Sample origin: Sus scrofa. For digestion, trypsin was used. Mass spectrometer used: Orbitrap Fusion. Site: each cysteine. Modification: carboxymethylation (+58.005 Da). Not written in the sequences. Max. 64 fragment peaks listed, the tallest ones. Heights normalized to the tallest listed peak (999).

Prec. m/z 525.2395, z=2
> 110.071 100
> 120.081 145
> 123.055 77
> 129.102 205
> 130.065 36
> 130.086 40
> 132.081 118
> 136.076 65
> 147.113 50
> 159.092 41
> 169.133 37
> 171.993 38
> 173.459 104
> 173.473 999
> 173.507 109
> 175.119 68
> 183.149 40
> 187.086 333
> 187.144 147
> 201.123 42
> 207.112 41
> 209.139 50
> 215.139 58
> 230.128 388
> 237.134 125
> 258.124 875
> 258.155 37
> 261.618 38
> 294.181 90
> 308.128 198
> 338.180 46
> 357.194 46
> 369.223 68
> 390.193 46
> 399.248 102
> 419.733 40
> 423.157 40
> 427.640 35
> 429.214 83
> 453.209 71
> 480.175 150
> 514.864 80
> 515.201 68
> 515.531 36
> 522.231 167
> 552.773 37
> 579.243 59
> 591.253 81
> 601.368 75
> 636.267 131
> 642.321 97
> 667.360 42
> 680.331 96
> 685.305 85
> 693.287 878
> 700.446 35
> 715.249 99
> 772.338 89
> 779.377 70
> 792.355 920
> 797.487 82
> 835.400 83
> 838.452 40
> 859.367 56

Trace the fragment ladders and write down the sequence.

Precursor record: m/z 525.2395 | charge 2+ | neutral mass 1048.464 Da.

Take water plus a proton (19.018) as the start and read the y series from the C-terminus:
y1 147.113: +128.095 = K
y2 308.128: +161.015 = C(+58.01)
y3 423.157: +115.029 = D
y4 480.175: +57.018 = G
y5 579.243: +99.068 = V
y6 636.267: +57.024 = G
y7 693.287: +57.020 = G
y8 792.355: +99.068 = V
Remainder from the last y ion to MH+: 257.12 = a mass that would fit A + W, or E + Q

b series, reading in from the N-terminus, initial value a proton (1.007):
b2 258.124: +257.117 = a mass that would fit A + W, or E + Q
b3 357.194: +99.070 = V

These steps get as far as <257.117>VGGVGDCK, leaving the gaps open.

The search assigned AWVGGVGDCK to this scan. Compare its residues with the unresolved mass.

AW accounts for the 257.117 gap (calc. 257.116).
Total: 1048.465 Da calculated, 1048.464 Da from the precursor.

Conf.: 99%
Fragment assignments: y(1)-H2O 129.102 | y(1)-NH3 130.086 | y(1) 147.113 | immonium W 159.092 | a(2) 230.128 | b(2) 258.124 | y(2) 308.128 | b(3) 357.194 | y(3) 423.157 | y(4) 480.175 | y(5) 579.243 | y(6) 636.267 | y(7) 693.287 | y(8) 792.355